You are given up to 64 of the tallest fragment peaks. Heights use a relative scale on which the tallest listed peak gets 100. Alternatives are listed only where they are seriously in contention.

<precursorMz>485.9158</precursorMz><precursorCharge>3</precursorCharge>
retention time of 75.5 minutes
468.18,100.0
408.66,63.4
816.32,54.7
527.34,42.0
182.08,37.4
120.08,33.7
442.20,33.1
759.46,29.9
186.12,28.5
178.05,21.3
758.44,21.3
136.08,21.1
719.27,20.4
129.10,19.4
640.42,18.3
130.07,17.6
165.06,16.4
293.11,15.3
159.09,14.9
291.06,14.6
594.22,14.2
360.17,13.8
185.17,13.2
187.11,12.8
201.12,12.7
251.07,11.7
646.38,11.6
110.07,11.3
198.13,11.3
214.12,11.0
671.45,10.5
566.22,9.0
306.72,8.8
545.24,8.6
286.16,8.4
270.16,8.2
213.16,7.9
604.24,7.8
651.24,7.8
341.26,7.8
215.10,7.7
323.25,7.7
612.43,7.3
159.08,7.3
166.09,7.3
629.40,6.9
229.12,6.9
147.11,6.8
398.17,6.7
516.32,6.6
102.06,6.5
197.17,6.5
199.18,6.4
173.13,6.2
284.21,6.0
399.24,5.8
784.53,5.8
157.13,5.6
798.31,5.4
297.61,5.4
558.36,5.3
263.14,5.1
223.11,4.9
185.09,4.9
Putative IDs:
1) KLVWIPDDEHGF [0.99]
Formula: C69H98N16O19; Calculated monoisotopic mass: 1454.7194 Da; Share of listed intensity explained: 36%; Measured neutral mass: 1454.726 Da; Termini: one end was not made by the enzyme; Order taken from the database: K1-V3, D8-E9
Interpreted peaks: 102.06 = imm(E), 110.07 = imm(H), 120.08 = imm(F), 159.09 = imm(W), 166.09 = y1, 223.11 = y2, 323.25 = b3-H2O, 341.26 = b3, 360.17 = y3, 399.24 = int. LVW, 408.66 = y7++, 527.34 = b4, 594.22 = int. PDDEH, 604.24 = y5, 612.43 = a5, 640.42 = b5, 651.24 = int. PDDEHG, 719.27 = y6, 798.31 = y7-H2O, 816.32 = y7

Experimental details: Conditions of this sample: organism: Montipora capitata; material: skeletal matrix; treatment: non-bleached. Proteins were subjected to digestion with trypsin. Which instrument and fragmentation? Q Exactive and HCD.